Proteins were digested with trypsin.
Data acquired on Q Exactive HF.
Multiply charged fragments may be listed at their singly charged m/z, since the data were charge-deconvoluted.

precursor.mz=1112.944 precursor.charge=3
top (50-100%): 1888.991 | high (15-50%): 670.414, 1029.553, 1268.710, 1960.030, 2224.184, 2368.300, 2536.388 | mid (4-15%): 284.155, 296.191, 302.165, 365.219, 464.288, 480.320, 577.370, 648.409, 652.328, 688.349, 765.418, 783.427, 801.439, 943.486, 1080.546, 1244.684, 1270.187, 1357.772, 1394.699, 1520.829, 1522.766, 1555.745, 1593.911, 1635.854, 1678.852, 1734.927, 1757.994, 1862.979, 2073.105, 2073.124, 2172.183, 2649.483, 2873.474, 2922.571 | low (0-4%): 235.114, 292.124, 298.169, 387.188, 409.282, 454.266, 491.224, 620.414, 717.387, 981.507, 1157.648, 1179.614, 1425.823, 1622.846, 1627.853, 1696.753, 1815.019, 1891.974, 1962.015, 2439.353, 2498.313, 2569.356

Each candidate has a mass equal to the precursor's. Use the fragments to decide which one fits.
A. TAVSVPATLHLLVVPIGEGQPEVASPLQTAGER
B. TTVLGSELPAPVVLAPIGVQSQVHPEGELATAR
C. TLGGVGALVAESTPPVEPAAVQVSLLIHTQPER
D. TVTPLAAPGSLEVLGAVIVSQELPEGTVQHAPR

Choice B, TTVLGSELPAPVVLAPIGVQSQVHPEGELATAR.

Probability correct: 99%
Peak annotations: 365.22 [internal PAPV]; 387.19 [internal LGSE]; 409.28 [internal PVVL]; 454.27 [b5-H2O]; 464.29 [internal PAPVV]; 480.32 [internal PVVLA]; 577.37 [internal PAPVVL]; 688.35 [b7]; 717.39 [y7]; 783.43 [b8-H2O]; 801.44 [b8]; 943.49 [y9]; 1080.55 [y10]; 1179.61 [y11]; 1268.71 [y25^2]; 1394.70 [y13]; 1522.77 [y14]; 1678.85 [y16]; 1888.99 [y18]; 1960.03 [y19]; 2073.11 [y20]; 2172.18 [y21]; 2368.30 [y23]; 2439.35 [y24]; 2536.39 [y25]; 2649.48 [y26]; 2922.57 [y29]